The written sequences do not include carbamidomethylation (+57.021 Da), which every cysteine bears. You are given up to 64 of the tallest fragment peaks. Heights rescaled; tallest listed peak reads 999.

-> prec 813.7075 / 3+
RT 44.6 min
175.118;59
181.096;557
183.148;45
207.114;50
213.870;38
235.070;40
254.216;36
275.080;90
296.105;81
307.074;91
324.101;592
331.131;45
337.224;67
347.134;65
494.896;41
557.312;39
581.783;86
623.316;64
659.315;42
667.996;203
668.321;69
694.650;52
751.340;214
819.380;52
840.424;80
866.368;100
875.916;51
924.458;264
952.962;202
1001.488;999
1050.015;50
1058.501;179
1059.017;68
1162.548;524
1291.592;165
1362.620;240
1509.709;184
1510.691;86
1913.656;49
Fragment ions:
175.118 → y1 +R
751.340 → y5
866.368 → y6 +D
1162.548 → y9 +PAK
581.783 → y9 2+
1291.592 → y10 +E
1362.620 → y11 +A
1509.709 → y12 +F
819.380 → y13 2+ +Q
875.916 → y14 2+ +L
924.458 → y15 2+ +P
952.962 → y16 2+ +G
1001.488 → y17 2+ +P
667.996 → y17 3+
1058.501 → y18 2+ +N
324.101 → b2 +YC
296.105 → a2
275.080 → CN internal
Proposed peptide: YCNPGPLQFAEPAKDYYYSR [0.99]
Mass error: +0.2 ppm; Explained intensity: 72%; Backbone bonds with an ion: 13 of 19; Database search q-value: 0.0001; From protein: Pyrophosphate--fructose 6-phosphate 1-phosphotransferase (TGGT1_226960, A0A125YKV5); Taxon: Toxoplasma gondii; Neutral mass: 2438.101 Da; Order taken from the database: Y1-C2, P12-K14, Y16-S19

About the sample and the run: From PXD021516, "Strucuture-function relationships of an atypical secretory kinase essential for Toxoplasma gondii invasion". The sample derives from Toxoplasma gondii GT1. The proteins had been digested by trypsin. Mass spectrometer used: Q Exactive Plus.